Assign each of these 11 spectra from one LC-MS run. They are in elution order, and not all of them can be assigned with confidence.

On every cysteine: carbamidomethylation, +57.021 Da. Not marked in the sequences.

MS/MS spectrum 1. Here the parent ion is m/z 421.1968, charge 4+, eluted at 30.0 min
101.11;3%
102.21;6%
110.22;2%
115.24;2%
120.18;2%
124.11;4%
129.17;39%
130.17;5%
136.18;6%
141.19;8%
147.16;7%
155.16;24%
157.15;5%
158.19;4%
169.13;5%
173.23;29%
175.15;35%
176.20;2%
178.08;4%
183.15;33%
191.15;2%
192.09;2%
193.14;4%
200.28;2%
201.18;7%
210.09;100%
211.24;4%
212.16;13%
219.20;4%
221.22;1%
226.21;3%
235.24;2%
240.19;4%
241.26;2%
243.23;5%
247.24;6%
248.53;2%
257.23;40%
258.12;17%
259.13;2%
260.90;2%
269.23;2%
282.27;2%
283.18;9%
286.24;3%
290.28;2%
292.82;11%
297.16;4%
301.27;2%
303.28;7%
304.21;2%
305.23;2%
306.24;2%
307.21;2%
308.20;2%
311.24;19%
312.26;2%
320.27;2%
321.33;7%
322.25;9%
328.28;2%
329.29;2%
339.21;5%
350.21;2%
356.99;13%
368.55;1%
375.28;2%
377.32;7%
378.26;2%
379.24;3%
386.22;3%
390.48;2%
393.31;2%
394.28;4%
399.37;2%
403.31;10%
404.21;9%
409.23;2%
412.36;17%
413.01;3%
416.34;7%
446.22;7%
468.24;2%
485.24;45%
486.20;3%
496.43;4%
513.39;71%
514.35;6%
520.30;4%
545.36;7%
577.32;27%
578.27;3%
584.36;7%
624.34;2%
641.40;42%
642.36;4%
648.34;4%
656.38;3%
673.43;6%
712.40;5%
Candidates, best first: unidentified

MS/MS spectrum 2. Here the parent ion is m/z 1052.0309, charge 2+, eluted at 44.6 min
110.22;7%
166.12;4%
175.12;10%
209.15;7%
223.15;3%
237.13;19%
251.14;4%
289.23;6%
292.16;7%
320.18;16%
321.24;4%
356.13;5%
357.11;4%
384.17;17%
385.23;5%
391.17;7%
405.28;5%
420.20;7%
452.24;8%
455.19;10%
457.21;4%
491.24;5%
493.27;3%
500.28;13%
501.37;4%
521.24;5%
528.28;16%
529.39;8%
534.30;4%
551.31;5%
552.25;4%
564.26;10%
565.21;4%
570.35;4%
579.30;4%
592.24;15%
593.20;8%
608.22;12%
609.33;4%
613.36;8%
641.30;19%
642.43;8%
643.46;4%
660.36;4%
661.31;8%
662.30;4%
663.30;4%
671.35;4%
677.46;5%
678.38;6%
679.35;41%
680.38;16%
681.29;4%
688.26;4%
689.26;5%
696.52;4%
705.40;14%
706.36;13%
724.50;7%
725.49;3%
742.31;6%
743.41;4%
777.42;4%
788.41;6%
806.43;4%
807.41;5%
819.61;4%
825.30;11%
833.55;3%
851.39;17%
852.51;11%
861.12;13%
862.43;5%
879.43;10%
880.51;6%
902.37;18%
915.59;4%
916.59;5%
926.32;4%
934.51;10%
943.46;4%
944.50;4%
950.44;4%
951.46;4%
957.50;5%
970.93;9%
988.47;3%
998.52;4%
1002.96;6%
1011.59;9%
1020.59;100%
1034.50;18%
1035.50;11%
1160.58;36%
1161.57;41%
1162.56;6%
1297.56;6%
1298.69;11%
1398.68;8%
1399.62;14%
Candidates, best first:
1) VHM[+15.9949]AHITHPLVGDQVYGGR, 99%
Matched intensity: 33% | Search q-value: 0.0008 | Order not fixed by the main ion series: V1-H2, P9-L10, G12-D13
Peak assignments:
- 175.12: y1+
- 289.23: y3+
- 452.24: y4+
- 551.31: y5+
- 679.35: y6+
- 851.39: y8+
- 950.44: y9+
- 1160.58: y11+
- 1398.68: y13+
- 237.13: b2+
- 384.17: b3+
- 455.19: b4+
- 592.24: b5+
- 705.40: b6+
- 806.43: b7+
- 943.46: b8+
- 534.30: y5-NH3+
- 661.31: y6-H2O+
- 788.41: b7-H2O+
- 209.15: a2+
- 356.13: a3+
- 564.26: a5+
- 110.22: immonium H
- 385.23: b3+ 13C
- 593.20: b5+ 13C
- 680.38: y6+ 13C
- 852.51: y8+ 13C

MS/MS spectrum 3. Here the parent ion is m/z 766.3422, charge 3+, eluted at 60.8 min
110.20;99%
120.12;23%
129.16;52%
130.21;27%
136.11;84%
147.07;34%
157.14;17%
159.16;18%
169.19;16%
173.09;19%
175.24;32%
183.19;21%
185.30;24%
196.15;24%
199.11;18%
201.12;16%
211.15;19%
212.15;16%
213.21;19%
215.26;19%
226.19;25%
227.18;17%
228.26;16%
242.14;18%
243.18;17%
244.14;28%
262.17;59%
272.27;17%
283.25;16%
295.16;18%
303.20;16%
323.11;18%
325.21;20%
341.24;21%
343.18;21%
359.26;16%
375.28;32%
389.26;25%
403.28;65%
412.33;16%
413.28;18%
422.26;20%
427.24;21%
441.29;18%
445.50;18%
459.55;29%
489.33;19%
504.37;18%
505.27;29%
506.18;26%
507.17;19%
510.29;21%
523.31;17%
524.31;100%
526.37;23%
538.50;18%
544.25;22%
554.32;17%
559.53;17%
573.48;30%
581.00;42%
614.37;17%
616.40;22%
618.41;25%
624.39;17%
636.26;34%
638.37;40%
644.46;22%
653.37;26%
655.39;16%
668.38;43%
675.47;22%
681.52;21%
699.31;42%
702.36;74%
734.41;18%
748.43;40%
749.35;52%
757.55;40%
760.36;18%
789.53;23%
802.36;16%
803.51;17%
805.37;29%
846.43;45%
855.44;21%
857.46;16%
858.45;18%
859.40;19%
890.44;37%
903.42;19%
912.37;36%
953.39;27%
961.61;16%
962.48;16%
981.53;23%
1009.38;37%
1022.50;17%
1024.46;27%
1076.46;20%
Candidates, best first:
1) [+26.0157]-TREGNDFYHEMTDSNVIDK, 80%
2) none of these, 20%
Peak assignments:
- 147.07: y1+
- 262.17: y2+
- 375.28: y3+
- 675.47: y6+
- 1022.50: y9+
- 857.46: y14++
- 413.28: b3+
- 699.31: b6+
- 846.43: b7+
- 1009.38: b8+
- 505.27: b8++
- 638.37: b10++
- 855.44: b14++
- 912.37: b15++
- 129.16: y1-H2O+
- 244.14: y2-H2O+
- 1076.46: b18++ or y18-H2O++
- 110.20: immonium H
- 120.12: immonium F
- 136.11: immonium Y

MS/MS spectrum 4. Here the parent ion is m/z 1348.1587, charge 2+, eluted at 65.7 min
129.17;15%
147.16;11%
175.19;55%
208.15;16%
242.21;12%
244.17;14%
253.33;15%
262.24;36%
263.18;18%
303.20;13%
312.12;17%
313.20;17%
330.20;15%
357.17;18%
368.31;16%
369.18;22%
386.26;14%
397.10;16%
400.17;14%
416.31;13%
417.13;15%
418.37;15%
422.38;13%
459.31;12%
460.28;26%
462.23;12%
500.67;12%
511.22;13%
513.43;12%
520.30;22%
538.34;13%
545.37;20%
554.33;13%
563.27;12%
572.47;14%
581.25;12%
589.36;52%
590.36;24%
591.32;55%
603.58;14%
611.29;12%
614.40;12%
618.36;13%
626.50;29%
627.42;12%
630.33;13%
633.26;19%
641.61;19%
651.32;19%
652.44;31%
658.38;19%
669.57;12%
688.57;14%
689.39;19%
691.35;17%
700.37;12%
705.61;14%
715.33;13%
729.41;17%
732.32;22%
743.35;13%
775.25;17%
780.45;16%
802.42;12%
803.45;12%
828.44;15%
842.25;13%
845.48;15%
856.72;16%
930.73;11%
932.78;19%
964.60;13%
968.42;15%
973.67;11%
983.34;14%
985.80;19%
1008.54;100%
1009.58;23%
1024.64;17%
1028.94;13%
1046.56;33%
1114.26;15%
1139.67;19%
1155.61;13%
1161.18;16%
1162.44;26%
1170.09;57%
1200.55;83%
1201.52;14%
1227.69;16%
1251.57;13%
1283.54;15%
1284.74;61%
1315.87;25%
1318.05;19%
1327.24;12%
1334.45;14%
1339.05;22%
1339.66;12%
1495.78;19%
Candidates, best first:
1) IQDLRPVADQEDDHW[+31.9898]LVLSNSGR, 90%
Matched intensity: 32% | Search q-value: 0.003 | Order not fixed by the main ion series: I1-Q2, L4-R5, P6-D9, E11-D12, H14-W15, S19-G22
Peak assignments:
- 175.19: y1+
- 520.30: y5+
- 633.26: y6+
- 732.32: y7+
- 845.48: y8+
- 1200.55: y10+
- 658.38: y11++
- 780.45: y13++
- 1170.09: y20++
- 1227.69: y21++
- 242.21: b2+
- 357.17: b3+
- 626.50: b5+
- 1008.54: b9+
- 1495.78: b13+
- 828.44: y8-NH3+
- 1046.56: y9-NH3+
- 1339.05: prec-H2O++
- 627.42: b5+ 13C
- 1009.58: b9+ 13C
- 1201.52: y10+ 13C

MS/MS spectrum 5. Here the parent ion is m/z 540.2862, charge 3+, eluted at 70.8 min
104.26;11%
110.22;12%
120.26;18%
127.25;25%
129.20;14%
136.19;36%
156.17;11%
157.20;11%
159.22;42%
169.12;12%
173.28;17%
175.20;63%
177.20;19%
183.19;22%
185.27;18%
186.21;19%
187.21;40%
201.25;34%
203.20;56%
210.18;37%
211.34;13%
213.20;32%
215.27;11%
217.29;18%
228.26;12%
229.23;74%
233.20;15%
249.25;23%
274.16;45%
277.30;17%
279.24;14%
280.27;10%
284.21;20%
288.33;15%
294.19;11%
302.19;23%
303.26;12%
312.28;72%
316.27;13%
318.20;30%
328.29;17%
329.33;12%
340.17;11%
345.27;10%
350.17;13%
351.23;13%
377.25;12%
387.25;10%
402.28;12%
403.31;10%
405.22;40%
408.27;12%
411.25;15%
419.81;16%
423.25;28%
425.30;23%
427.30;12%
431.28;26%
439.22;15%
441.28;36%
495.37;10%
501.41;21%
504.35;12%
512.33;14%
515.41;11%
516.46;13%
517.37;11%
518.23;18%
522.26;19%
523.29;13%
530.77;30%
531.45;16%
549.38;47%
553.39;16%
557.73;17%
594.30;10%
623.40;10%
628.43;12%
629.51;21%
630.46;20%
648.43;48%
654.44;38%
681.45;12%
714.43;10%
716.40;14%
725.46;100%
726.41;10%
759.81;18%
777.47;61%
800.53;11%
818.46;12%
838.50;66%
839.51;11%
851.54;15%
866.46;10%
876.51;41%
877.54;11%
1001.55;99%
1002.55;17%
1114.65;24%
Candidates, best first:
1) VSDAMIYIATQHLR as its M+1 isotope, 99%
Matched intensity: 36% | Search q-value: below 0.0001 | Order not fixed by the main ion series: V1-S2
Peak assignments:
- 175.20: y1+
- 288.33: y2+
- 425.30: y3+
- 213.20: y3++
- 553.39: y4+
- 654.44: y5+
- 725.46: y6+
- 838.50: y7+
- 419.81: y7++
- 1001.55: y8+
- 501.41: y8++
- 1114.65: y9+
- 623.40: y10++
- 716.40: y12++
- 187.21: b2+
- 302.19: b3+
- 504.35: b5+
- 408.27: y3-NH3+
- 169.12: b2-H2O+
- 284.21: b3-H2O+
- 159.22: a2+
- 274.16: a3+
- 345.27: a4+
- 110.22: immonium H
- 136.19: immonium Y
- 726.41: y6+ 13C
- 839.51: y7+ 13C
- 1002.55: y8+ 13C

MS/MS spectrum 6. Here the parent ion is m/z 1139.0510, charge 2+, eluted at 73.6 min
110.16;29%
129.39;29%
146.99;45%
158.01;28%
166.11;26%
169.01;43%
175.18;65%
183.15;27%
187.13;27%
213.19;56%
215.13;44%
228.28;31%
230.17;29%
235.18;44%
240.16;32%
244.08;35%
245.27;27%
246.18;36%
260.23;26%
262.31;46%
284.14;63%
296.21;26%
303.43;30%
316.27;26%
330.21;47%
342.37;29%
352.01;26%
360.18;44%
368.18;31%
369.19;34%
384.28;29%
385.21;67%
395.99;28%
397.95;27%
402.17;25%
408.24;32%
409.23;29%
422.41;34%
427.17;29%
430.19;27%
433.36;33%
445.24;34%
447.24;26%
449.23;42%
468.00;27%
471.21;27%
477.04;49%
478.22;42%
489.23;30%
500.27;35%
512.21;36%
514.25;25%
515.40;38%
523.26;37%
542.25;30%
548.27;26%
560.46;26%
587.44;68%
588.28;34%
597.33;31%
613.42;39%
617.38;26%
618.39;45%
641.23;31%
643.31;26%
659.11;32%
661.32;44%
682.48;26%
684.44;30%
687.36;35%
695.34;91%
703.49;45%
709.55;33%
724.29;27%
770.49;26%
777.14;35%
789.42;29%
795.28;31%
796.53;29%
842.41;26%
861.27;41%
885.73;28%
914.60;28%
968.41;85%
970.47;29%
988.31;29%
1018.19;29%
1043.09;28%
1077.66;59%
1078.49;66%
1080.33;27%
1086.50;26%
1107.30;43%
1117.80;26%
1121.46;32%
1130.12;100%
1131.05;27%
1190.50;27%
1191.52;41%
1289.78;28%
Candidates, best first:
1) DVTEEEGNIVIYTEATDLHK as its M+1 isotope, 99%
Matched intensity: 18% | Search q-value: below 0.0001 | Order not fixed by the main ion series: D1-V2, G7-I9, T13-E14, D17-L18
Peak assignments:
- 146.99: y1+
- 284.14: y2+
- 512.21: y4+
- 613.42: y5+
- 684.44: y6+
- 914.60: y8+
- 1077.66: y9+
- 1190.50: y10+
- 1289.78: y11+
- 215.13: b2+
- 316.27: b3+
- 445.24: b4+
- 703.49: b6+
- 1086.50: b10+
- 427.17: b4-H2O+
- 970.47: b9-NH3+
- 187.13: a2+
- 110.16: immonium H

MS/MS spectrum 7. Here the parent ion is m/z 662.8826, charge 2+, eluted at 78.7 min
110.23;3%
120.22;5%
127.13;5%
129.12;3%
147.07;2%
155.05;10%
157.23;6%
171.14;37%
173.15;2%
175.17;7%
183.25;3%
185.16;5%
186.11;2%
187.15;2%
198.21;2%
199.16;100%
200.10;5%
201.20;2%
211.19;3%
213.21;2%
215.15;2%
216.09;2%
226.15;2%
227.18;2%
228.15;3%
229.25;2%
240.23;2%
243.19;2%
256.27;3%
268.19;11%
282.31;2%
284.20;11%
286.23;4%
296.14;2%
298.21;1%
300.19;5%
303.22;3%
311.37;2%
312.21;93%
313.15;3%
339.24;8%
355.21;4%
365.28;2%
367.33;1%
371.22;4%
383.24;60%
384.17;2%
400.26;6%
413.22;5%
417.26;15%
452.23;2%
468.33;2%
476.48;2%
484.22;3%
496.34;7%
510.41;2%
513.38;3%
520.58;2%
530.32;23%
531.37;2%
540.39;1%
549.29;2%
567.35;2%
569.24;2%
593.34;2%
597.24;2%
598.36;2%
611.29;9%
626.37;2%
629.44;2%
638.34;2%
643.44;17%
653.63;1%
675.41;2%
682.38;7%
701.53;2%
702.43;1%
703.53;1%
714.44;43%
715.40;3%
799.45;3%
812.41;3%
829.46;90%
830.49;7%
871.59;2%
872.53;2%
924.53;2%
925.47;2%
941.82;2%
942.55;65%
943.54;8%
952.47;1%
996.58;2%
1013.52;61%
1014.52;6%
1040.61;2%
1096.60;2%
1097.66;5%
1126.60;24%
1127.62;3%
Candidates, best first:
1) [+26.0157]-TALAIDAIINQR, 90%
Matched intensity: 80% | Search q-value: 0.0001 | Order not fixed by the main ion series: T1-A2
Peak assignments:
- 175.17: y1+
- 303.22: y2+
- 417.26: y3+
- 530.32: y4+
- 643.44: y5+
- 714.44: y6+
- 829.46: y7+
- 942.55: y8+
- 1013.52: y9+
- 1126.60: y10+
- 199.16: b2+
- 312.21: b3+
- 383.24: b4+
- 496.34: b5+
- 611.29: b6+
- 682.38: b7+
- 286.23: y2-NH3+
- 400.26: y3-NH3+
- 513.38: y4-NH3+
- 812.41: y7-NH3+
- 365.28: b4-H2O+
- 593.34: b6-H2O+
- 171.14: a2+
- 284.20: a3+
- 355.21: a4+
- 468.33: a5+
- 384.17: b4+ 13C
- 531.37: y4+ 13C
- 715.40: y6+ 13C
- 830.49: y7+ 13C
- 943.54: y8+ 13C
- 1014.52: y9+ 13C
- 1127.62: y10+ 13C

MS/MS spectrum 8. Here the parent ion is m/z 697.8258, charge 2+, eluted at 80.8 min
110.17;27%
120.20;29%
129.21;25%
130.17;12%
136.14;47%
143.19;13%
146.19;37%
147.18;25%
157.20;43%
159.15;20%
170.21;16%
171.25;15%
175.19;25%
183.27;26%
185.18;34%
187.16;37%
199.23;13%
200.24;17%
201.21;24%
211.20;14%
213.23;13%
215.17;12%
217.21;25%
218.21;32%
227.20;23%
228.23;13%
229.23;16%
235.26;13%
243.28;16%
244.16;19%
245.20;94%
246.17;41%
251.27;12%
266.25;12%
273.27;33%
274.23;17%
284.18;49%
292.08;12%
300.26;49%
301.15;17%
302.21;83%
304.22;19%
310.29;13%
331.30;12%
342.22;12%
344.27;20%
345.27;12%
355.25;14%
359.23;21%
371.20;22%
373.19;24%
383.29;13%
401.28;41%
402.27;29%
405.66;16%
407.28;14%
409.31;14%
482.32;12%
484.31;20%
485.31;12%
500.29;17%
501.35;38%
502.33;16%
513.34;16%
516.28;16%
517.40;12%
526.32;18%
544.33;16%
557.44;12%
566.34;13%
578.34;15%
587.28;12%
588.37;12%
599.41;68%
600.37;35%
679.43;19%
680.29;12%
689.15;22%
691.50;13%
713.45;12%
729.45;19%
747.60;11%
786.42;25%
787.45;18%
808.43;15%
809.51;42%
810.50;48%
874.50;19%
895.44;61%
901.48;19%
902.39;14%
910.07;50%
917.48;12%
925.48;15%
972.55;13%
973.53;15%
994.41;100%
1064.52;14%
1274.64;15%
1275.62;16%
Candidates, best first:
1) [+42.0106]-DSGVVSELFDER, 75%
2) none of these, 25%
Peak assignments:
- 175.19: y1+
- 304.22: y2+
- 566.34: y4+
- 679.43: y5+
- 808.43: y6+
- 895.44: y7+
- 994.41: y8+
- 245.20: b2+
- 302.21: b3+
- 401.28: b4+
- 500.29: b5+
- 587.28: b6+
- 157.20: y1-H2O+
- 227.20: b2-H2O+
- 284.18: b3-H2O+
- 383.29: b4-H2O+
- 482.32: b5-H2O+
- 217.21: a2+
- 373.19: a4+
- 689.15: prec-H2O++
- 120.20: immonium F

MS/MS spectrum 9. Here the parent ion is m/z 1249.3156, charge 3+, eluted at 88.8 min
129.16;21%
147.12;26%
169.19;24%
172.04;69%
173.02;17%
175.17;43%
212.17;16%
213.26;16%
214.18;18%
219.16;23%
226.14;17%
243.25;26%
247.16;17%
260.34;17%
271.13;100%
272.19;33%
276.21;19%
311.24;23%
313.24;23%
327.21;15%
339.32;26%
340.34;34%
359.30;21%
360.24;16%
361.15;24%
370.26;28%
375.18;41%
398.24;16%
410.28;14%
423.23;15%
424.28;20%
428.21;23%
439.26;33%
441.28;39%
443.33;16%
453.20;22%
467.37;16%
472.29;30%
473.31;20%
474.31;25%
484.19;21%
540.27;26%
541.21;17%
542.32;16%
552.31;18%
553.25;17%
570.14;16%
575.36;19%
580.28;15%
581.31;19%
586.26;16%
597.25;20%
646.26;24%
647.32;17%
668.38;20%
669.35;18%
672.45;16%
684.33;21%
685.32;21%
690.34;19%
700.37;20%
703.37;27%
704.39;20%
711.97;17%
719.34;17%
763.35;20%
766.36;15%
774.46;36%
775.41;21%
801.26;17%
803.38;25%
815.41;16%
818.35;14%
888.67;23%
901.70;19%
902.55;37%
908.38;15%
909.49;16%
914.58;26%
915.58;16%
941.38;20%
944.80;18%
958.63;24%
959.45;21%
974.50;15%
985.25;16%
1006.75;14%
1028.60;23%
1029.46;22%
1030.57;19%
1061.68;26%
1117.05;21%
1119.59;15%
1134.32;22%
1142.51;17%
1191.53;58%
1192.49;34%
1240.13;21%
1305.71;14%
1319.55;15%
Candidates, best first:
1) KDPSGPYVWITYAAVQSLATAMTRSASHAPLDLVK as its M+1 isotope, 25%
2) none of these, 75%
Peak assignments:
- 147.12: y1+
- 359.30: y3+
- 474.31: y4+
- 684.33: y6+
- 985.25: y19++
- 1134.32: y22++
- 428.21: b4+
- 243.25: b5++
- 1119.59: y11-H2O+
- 226.14: b2-H2O+
- 410.28: b4-H2O+
- 313.24: a3+

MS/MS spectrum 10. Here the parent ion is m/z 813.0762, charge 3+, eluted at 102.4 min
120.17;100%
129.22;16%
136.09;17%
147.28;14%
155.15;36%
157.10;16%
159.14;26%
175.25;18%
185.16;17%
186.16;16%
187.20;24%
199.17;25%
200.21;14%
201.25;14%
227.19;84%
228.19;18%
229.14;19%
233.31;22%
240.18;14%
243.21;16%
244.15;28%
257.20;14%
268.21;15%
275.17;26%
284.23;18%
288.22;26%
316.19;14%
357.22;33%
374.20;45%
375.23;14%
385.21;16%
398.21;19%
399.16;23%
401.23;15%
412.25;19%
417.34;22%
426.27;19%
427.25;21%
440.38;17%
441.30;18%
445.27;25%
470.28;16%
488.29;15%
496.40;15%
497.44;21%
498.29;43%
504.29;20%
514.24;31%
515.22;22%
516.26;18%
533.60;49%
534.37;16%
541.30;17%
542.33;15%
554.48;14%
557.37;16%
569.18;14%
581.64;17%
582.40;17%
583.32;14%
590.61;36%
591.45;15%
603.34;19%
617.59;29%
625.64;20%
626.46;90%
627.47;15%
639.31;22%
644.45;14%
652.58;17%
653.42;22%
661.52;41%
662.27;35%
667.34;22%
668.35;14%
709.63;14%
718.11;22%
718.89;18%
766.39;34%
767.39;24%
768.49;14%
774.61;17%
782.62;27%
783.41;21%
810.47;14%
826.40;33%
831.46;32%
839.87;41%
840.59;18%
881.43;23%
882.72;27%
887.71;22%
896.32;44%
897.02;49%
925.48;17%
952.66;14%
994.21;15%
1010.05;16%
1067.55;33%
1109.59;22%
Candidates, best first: no reliable match

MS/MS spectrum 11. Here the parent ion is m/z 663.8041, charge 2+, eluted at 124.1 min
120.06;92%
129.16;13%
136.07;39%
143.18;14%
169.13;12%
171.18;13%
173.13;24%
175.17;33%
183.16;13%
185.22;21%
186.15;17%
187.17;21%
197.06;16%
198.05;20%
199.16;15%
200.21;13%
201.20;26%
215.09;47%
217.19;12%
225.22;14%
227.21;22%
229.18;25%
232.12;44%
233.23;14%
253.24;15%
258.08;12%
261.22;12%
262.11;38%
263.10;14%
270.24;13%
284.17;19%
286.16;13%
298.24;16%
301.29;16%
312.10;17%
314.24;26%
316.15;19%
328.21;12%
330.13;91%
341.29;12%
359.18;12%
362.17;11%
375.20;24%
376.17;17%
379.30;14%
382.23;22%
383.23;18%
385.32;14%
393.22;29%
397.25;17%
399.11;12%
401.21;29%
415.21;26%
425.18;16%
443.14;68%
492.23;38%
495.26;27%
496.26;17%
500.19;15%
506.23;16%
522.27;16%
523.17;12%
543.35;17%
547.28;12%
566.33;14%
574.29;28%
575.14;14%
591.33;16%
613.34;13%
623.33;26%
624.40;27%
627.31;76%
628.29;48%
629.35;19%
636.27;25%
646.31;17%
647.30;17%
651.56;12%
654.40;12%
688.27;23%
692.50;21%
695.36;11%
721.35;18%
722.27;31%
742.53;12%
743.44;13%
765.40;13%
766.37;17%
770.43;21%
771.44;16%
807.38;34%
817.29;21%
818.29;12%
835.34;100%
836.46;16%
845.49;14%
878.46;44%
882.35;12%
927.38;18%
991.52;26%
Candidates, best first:
1) [+42.0106]-DGDIMNFLFNV, 85%
2) none of these, 15%
Matched intensity: 31% | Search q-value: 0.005 | Order not fixed by the main ion series: D1-G2, N10-V11
Peak assignments:
- 232.12: y2+
- 379.30: y3+
- 492.23: y4+
- 215.09: b2+
- 330.13: b3+
- 443.14: b4+
- 574.29: b5+
- 688.27: b6+
- 835.34: b7+
- 362.17: y3-NH3+
- 197.06: b2-H2O+
- 312.10: b3-H2O+
- 425.18: b4-H2O+
- 817.29: b7-H2O+
- 187.17: a2+
- 415.21: a4+
- 120.06: immonium F
- 575.14: b5+ 13C
- 836.46: b7+ 13C

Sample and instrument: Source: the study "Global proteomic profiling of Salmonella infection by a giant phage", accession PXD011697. Organism of origin: Salmonella phage SPN3US. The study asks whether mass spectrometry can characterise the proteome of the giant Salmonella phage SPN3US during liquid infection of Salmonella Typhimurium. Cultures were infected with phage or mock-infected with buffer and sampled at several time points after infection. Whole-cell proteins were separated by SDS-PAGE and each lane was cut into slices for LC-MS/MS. Experimental condition: material: cells; medium: M9CA medium with glucose. Proteolysis was carried out with trypsin. Acquired on Orbitrap Fusion Lumos. Expect fragment mass errors of up to 0.5 m/z.